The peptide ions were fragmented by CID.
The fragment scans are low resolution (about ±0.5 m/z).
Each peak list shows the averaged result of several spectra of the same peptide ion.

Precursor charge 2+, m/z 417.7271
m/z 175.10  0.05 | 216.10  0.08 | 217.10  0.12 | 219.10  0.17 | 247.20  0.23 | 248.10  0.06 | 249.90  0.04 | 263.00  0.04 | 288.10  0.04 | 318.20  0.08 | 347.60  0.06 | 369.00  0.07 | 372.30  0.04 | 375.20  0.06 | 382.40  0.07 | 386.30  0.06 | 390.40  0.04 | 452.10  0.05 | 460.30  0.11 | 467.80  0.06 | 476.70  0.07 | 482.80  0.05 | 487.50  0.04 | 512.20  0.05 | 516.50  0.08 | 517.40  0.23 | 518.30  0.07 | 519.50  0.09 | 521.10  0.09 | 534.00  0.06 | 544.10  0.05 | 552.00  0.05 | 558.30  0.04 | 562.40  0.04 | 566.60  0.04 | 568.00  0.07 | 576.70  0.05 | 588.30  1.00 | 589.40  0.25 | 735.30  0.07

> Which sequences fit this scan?
1. VFAGGLDR, 99%

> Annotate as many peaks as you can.
175.10: y1
219.10: a2
247.20: b2
318.20: b3
375.20: b4
386.30: y3-NH3
460.30: y4
517.40: y5
518.30: y5 M+1
588.30: y6
589.40: y6 M+1
735.30: y7

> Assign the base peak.
The signal at m/z 588.30 corresponds to y6, namely the last 6 residues (AGGLDR), charge 1+.

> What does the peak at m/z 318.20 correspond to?
The peak at m/z 318.20 is assigned to b3, which represents the first 3 residues (VFA), charge 1+.